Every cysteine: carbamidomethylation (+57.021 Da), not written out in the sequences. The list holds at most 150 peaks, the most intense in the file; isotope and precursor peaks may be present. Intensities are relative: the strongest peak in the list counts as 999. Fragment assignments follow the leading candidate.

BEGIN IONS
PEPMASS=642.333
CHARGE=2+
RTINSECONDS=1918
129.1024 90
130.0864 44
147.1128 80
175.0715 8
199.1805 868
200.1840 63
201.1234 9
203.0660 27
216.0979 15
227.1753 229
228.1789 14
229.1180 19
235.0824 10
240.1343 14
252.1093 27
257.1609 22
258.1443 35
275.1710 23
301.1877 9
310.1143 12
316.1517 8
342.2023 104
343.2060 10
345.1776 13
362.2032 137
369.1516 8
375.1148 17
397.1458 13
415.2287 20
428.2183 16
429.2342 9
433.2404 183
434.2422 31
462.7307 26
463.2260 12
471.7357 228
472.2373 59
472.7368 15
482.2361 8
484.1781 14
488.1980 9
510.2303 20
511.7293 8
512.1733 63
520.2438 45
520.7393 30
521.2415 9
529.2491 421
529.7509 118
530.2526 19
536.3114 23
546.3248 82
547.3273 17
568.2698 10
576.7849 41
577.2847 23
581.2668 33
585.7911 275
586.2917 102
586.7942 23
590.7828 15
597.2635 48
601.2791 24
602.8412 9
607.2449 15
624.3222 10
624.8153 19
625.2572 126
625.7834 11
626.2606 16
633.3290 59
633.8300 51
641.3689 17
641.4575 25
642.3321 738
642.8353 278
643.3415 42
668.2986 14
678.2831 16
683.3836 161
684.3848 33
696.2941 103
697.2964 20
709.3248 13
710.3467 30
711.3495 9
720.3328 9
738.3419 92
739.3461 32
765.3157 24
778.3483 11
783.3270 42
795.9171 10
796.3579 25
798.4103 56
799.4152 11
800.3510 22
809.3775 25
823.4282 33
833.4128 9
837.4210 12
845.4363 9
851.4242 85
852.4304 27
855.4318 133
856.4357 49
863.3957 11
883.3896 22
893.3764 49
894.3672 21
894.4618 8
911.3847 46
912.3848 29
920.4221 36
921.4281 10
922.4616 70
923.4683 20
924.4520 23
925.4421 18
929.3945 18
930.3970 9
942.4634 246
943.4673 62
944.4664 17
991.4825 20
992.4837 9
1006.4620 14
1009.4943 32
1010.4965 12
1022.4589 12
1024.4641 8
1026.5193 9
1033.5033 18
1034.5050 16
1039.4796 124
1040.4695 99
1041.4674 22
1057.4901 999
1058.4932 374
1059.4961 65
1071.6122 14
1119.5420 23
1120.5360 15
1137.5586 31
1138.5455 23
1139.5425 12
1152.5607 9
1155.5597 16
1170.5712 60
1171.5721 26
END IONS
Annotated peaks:
129.1024: y1-H2O
130.0864: y1-NH3
147.1128: y1
175.0715: int DS-CO
199.1805: a2
200.1840: a2 M+1
201.1234: int ID-CO
203.0660: int DS
216.0979: int SQ
227.1753: b2
228.1789: b2 M+1
229.1180: int ID
257.1609: y2-H2O
258.1443: y2-NH3
275.1710: y2
310.1143: int GDH
316.1517: int IDS
342.2023: b3
343.2060: b3 M+1
345.1776: y3-NH3
362.2032: y3
375.1148: int DSGD
397.1458: int SGDH
415.2287: y4-H2O
428.2183: y8++
429.2342: b4
433.2404: y4
434.2422: y4 M+1
462.7307: y9-H2O++
463.2260: y9-NH3++
471.7357: y9++
472.2373: y9++ M+1
472.7368: y9++ M+2
520.2438: y10-H2O++
520.7393: y10-NH3++
521.2415: y10-NH3++ M+1
529.2491: y10++
529.7509: y10++ M+1
530.2526: y10++ M+2
546.3248: y5
547.3273: y5 M+1
576.7849: y11-H2O++
577.2847: y11-H2O++ M+1
585.7911: y11++
586.2917: y11++ M+1
586.7942: y11++ M+2
601.2791: b6
633.3290: precursor-H2O++
633.8300: precursor-H2O++ M+1
642.3321: precursor++
642.8353: precursor++ M+1
643.3415: precursor++ M+2
683.3836: y6
684.3848: y6 M+1
710.3467: a7
711.3495: a7 M+1
720.3328: b7-H2O
738.3419: b7
739.3461: b7 M+1
798.4103: y7
799.4152: y7 M+1
823.4282: a8
833.4128: b8-H2O
837.4210: y8-H2O
851.4242: b8
852.4304: b8 M+1
855.4318: y8
856.4357: y8 M+1
894.4618: a9
922.4616: b9
923.4683: b9 M+1
924.4520: y9-H2O
925.4421: y9-NH3
942.4634: y9
943.4673: y9 M+1
944.4664: y9 M+2
991.4825: b10-H2O
992.4837: b10-H2O M+1
1009.4943: b10
1010.4965: b10 M+1
1039.4796: y10-H2O
1040.4695: y10-NH3
1041.4674: y10-NH3 M+1
1057.4901: y10
1058.4932: y10 M+1
1059.4961: y10 M+2
1119.5420: b11-H2O
1120.5360: b11-H2O M+1
1137.5586: b11
1152.5607: y11-H2O
1170.5712: y11
1171.5721: y11 M+1
Best candidate: LIDSGDHIASQK
Est. probability: 99%
Mods: none
Molecular formula: C54H90N16O20
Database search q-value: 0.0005
Measured neutral mass: 1282.651 Da
Order not shown by the fragments: none

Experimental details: The sample: organism: Lactiplantibacillus plantarum; strain: PCM 2675; material: extracellular vesicles; medium: MRS agar. The peptides result from digestion with trypsin. The experiment used Q Exactive HF as its mass spectrometer.